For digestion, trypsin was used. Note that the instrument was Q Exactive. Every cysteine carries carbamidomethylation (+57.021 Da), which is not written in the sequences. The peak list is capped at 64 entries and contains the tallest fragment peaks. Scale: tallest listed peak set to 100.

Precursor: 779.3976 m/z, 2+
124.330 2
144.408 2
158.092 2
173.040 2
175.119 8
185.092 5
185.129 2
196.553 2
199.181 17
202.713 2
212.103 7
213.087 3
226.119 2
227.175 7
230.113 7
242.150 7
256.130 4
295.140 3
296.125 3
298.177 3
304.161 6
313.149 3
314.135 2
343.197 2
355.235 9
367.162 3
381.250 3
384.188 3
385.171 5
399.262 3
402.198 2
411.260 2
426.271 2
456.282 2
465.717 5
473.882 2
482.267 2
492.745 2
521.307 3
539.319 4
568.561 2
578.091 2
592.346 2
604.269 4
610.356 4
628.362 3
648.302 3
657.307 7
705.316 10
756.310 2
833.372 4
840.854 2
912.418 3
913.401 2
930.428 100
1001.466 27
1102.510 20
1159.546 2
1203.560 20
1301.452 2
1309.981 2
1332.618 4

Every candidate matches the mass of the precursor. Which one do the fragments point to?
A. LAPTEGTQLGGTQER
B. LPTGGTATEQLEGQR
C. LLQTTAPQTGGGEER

C - LLQTTAPQTGGGEER. Matched b and y ions: 3 for A, 1 for B and 14 for C.

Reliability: confident, 99%
Annotation: y1-NH3 = 158.092, y1 = 175.119, a2 = 199.181, int QT-H2O = 212.103, int PQ = 226.119, b2 = 227.175, int QT = 230.113, int LQ = 242.150, y2 = 304.161, int LQT = 343.197, b3 = 355.235, int PQTG = 384.188, int QTTA = 402.198, b4 = 456.282, y9 2+ = 465.717, b5-H2O = 539.319, y6 = 604.269, b6-H2O = 610.356, b6 = 628.362, y13-H2O 2+ = 657.307, y7 = 705.316, y8 = 833.372, y9-H2O = 912.418, y9-NH3 = 913.401, y9 = 930.428, y10 = 1001.466, y11 = 1102.510, y12 = 1203.560